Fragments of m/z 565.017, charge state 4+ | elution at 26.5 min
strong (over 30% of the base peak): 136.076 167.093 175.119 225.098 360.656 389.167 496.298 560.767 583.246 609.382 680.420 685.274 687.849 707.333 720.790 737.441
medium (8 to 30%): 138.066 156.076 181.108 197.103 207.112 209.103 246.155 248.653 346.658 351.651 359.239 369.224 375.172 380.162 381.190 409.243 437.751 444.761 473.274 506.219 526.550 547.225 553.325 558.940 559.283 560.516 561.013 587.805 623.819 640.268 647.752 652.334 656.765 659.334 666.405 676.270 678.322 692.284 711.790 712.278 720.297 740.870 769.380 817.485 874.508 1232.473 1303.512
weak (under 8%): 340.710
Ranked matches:
#1 HSGVSDHYAEND(cam)AHALHLAR: outside chance
#2 HSGVSDH(cam)YAENDAHALHLAR: outside chance
#3 HSGVSDHYAENDAH(cam)ALHLAR: outside chance
#4 HSGVSD(cam)HYAENDAHALHLAR: outside chance
The site of the modification is ambiguous.
Fragment ions under the best match: 680.420 is y6, 609.382 is y5, 225.098 is b2, 583.246 is b6, 496.298 is y4, 136.076 is imm(Y), 175.119 is y1, 687.849 is y12^2, 685.274 is b12^2, 360.656 is b7^2, 707.333 is y19^3, 560.767 is precursor-NH3^4, 720.790 is b13^2, 409.243 is y7^2, 209.103 is int(AH), 359.239 is y3, 444.761 is y8^2, 561.013 is precursor-NH3^4 iso1, 769.380 is y13^2, 560.516 is precursor-H2O^4, 817.485 is y7, 678.322 is y18^3, 720.297 is b7, 246.155 is y2, 676.270 is b12-H2O^2, 526.550 is b14^3, 381.190 is b4, 558.940 is y14^3, 652.334 is y11^2, 248.653 is y4^2, 587.805 is y10^2, 711.790 is b13-H2O^2, 197.103 is a2, 351.651 is b7-H2O^2, 181.108 is int(AH-CO), 712.278 is b13-NH3^2, 340.710 is y6^2

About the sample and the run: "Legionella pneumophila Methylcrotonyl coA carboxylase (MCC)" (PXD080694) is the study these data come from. Organisms in this study: Legionella pneumophila subsp. pneumophila and Legionella pneumophila subsp. pneumophila str. Philadelphia 1. The sample: strain: Philadelphia 1 (ATCC 33152); extract: StrepXT affinity purification, SDS-PAGE gel band. Digested with trypsin. MS instrument: Orbitrap Exploris 240.